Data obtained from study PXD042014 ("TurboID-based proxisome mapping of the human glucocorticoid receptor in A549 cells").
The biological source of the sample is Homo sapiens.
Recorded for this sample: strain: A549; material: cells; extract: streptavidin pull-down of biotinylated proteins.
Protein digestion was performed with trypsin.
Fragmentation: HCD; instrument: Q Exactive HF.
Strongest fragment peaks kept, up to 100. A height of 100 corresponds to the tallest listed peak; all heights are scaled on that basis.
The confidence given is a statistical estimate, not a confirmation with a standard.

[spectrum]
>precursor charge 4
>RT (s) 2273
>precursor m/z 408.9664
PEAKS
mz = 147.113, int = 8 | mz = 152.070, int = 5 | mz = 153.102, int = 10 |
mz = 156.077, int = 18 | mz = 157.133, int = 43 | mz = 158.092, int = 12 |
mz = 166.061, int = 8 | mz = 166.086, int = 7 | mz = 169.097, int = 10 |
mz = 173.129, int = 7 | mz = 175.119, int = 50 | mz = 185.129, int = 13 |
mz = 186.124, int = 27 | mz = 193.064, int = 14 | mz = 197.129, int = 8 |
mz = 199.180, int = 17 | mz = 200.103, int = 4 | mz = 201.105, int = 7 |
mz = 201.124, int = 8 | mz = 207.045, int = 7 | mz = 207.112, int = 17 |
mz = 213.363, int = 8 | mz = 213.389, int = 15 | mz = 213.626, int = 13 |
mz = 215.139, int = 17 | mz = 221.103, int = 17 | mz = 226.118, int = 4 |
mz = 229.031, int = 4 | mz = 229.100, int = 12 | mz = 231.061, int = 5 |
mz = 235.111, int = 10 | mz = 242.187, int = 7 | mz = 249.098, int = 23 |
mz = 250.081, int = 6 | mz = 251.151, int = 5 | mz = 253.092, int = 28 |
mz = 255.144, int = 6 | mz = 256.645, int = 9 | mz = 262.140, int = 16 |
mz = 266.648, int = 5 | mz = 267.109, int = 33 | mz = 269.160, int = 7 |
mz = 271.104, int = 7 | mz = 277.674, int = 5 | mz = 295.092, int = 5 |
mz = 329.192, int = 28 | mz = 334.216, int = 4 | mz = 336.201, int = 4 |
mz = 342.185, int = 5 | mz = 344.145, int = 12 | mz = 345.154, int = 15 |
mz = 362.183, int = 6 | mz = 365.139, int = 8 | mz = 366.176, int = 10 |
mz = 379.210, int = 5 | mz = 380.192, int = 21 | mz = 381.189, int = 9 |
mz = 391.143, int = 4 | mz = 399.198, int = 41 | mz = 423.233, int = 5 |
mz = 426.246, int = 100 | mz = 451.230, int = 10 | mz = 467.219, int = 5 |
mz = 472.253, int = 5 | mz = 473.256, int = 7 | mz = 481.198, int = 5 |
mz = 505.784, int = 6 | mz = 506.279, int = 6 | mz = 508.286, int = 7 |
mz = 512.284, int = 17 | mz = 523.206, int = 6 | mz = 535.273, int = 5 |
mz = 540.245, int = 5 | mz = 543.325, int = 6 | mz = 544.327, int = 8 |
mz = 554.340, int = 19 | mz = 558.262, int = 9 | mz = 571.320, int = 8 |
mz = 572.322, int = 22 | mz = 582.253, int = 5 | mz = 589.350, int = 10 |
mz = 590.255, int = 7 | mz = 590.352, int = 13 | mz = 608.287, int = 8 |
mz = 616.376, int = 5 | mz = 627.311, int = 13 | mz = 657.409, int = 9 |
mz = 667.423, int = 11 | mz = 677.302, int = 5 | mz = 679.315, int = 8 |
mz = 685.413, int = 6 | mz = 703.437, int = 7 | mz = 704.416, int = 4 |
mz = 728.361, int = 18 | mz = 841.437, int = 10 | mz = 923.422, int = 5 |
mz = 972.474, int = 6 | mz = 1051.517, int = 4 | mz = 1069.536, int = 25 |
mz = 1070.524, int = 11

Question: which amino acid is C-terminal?
Lysine, written K.

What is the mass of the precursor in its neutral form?
1631.836 Da, from (m/z − 1.00728) × 4.

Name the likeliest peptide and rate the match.
  IALEHPMLTDIHDK: 99%

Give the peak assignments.
147.113 = y1+; 262.140 = y2+; 399.198 = y3+; 200.103 = y3++; 512.284 = y4+; 256.645 = y4++; 627.311 = y5+; 728.361 = y6+; 841.437 = y7+; 972.474 = y8+; 1069.536 = y9+; 535.273 = y9++; 185.129 = b2+; 381.189 = y3-H2O+; 1051.517 = y9-H2O+; 157.133 = a2+; 342.185 = internal-PML; 362.183 = internal-LEH-H2O; 366.176 = internal-DIH; 380.192 = internal-LEH; 451.230 = internal-ALEH; 558.262 = internal-PMLTD

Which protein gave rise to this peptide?
Muskelin (MKLN1, Q9UL63), residues 202 to 215.

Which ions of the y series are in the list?
y1, y2, y3, y4, y5, y6, y7, y8 and y9.

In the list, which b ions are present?
b2.

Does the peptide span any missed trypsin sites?
Missed sites: 0.